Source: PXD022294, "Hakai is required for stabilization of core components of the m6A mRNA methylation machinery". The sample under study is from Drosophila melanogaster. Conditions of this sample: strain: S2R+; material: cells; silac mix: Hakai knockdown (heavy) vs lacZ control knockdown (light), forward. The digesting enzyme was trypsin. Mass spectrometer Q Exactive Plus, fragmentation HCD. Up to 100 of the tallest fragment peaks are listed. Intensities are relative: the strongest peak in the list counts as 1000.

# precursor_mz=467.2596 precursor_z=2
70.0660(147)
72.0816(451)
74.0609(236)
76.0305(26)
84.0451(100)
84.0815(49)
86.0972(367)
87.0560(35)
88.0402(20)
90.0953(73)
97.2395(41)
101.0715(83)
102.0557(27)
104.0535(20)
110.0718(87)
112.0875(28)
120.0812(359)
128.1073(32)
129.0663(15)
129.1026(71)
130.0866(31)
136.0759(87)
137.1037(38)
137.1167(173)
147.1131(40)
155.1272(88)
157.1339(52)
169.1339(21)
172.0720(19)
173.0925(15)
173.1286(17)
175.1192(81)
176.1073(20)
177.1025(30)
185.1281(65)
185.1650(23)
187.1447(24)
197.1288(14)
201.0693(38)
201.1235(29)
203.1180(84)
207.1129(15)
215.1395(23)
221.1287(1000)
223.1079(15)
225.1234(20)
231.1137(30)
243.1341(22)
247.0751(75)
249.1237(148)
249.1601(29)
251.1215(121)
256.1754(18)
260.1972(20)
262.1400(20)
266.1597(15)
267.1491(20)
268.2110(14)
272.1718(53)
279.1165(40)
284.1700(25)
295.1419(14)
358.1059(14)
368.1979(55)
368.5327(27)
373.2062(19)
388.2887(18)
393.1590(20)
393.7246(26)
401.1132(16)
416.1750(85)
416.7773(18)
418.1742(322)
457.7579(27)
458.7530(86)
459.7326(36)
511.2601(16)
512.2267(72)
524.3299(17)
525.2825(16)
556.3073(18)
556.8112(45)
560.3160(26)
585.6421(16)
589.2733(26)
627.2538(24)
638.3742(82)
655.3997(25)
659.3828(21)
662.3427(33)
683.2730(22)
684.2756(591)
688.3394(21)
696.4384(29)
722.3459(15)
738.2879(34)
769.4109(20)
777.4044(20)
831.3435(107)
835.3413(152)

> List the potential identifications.
FMNLRPR (0.90)

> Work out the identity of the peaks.
imm L/I = 86.10; imm F = 120.08; imm P = 70.07; a2 = 251.12; y5-NH3 = 638.37; y1 = 175.12; y2 = 272.17; b2 = 279.12; imm N = 87.06; b5 = 662.34; imm R-NH3 = 112.09; y6^2 = 393.72; y5 = 655.40; y6-NH3 = 769.41; imm M = 104.05; b3 = 393.16; y4-NH3 = 524.33